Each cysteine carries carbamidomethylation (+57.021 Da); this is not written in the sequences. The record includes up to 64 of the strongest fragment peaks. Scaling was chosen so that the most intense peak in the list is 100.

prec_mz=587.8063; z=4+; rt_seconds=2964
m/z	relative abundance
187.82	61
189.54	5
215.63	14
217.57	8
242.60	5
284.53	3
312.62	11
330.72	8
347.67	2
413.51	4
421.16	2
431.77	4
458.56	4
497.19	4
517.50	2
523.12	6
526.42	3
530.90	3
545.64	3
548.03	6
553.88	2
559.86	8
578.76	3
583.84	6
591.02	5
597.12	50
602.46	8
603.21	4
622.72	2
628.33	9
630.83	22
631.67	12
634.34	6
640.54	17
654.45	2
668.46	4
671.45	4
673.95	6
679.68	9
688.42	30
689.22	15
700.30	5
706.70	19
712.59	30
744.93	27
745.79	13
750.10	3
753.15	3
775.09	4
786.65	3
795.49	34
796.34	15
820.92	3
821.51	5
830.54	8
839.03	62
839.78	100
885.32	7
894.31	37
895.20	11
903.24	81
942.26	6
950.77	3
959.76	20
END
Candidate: TIDTLQSTLDSEAKSRNEAIR
Reliability: 99%
Formula: C96H166N30O38; Calculated mass: 2347.1979 Da; Error: -0.8 ppm; Explained intensity: 31%
Peak assignments:
630.83  y11^2
688.42  y12^2 or b13^2
744.93  y13^2
795.49  y14^2
839.03  y15^2
903.24  y16^2
959.76  y17^2

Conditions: Source species: Pogona vitticeps. The protease used was trypsin. Instrument of acquisition: Orbitrap Fusion Lumos. Fragment m/z values are accurate only to about 0.5.